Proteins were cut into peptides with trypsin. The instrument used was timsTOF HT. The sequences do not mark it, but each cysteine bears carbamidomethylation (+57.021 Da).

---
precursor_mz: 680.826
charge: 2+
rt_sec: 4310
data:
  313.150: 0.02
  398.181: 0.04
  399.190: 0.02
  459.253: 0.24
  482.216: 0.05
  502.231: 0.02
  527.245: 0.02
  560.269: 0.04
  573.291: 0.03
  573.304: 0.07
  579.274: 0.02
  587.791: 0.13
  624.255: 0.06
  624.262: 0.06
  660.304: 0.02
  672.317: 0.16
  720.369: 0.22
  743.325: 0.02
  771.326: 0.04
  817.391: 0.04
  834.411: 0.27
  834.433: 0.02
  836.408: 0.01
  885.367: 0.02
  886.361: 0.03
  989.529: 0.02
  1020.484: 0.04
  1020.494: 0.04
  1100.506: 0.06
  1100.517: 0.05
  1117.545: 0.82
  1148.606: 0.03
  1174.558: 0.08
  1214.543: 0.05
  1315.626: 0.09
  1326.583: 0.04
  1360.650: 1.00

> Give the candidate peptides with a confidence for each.
WGPWNFNPNTK [99%]

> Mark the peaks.
459.25 [y4], 573.30 [y5], 720.37 [y6], 834.41 [y7], 1020.49 [y8], 1117.55 [y9], 1174.56 [y10], 587.79 [y10++], 527.25 [b4], 1214.54 [b10], 817.39 [y7-NH3], 502.23 [y8-NH3++], 1100.52 [y9-NH3], 579.27 [y10-NH3++], 624.26 [b5-NH3], 771.33 [b6-NH3], 885.37 [b7-NH3], 672.32 [prec-NH3++], 1360.65 [prec], 313.15 [internal PNT], 398.18 [internal PWN]

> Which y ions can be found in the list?
y4, y5, y6, y7, y8, y9 and y10.

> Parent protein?
Tail fiber protein (A0A6M4B7C7, Pseudomonas phage), residues 680 to 690.

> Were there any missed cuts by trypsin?
Missed cleavages: none.